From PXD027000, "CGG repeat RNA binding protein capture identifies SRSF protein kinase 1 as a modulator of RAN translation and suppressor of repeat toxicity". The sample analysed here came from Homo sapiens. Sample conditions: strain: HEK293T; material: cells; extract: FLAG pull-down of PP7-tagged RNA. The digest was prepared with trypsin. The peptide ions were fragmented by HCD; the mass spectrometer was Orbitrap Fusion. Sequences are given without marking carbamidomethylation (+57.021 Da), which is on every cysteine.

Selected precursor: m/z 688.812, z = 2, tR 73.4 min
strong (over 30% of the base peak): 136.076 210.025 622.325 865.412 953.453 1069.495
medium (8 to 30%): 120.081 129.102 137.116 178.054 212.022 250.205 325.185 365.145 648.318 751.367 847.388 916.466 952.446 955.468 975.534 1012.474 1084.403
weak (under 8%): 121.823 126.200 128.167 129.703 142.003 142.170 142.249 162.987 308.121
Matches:
* SGYGFNEPEQSR[+6.0201], probability 90%
PTMs: a heavy SILAC label on R12; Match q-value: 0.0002; Source protein: DBIRD complex subunit ZNF326 (ZNF326, Q5BKZ1); Residues: 91-102; Protein's organism: Homo sapiens
Interpreted peaks: [(622.33, "y(5)"), (865.41, "y(7)"), (136.08, "Y immonium"), (1069.50, "y(9)"), (751.37, "y(6)"), (1012.47, "y(8)"), (365.15, "b(4)"), (847.39, "y(7)-H2O"), (120.08, "F immonium"), (308.12, "b(3)")]